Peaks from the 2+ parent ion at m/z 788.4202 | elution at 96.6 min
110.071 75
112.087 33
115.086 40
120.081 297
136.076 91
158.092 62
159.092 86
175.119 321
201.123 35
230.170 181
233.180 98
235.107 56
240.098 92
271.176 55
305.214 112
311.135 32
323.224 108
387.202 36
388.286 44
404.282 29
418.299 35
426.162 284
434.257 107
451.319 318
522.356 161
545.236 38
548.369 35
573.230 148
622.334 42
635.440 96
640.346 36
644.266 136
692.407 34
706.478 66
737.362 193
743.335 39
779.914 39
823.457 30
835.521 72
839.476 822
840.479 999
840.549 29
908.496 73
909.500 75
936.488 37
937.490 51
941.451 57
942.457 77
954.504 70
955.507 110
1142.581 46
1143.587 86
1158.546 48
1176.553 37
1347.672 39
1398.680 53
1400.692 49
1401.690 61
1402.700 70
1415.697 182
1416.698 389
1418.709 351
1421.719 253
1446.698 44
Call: (tmtpro)-ETSN(deam)FGFSLLR
Certainty: 0.99
Modified residues: a TMTpro tag on the N-terminus and deamidation on N4
Calculated mass: 1574.8265 Da
Explained intensity: 29%
Bonds covered: 6 of 10
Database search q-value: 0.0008
From protein: Protein Z-dependent protease inhibitor (SERPINA10, Q9UK55)
Taxon: Homo sapiens
Order not fixed by the main ion series: T2-S3, F7-L10
Peak annotations:
m/z 112.087: Imm-R-NH3
m/z 120.081: Imm-F
m/z 158.092: y1-NH3
m/z 175.119: y1
m/z 271.176: y2-NH3
m/z 305.214: cleaved tag
m/z 434.257: b1
m/z 622.334: b3
m/z 692.407: y6
m/z 737.362: b4
m/z 839.476: y7
m/z 936.488: y8-H2O
m/z 941.451: b6
m/z 954.504: y8
m/z 1142.581: y10

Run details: Sample species: Homo sapiens. Digested with trypsin. Instrument: Orbitrap Exploris 480, HCD.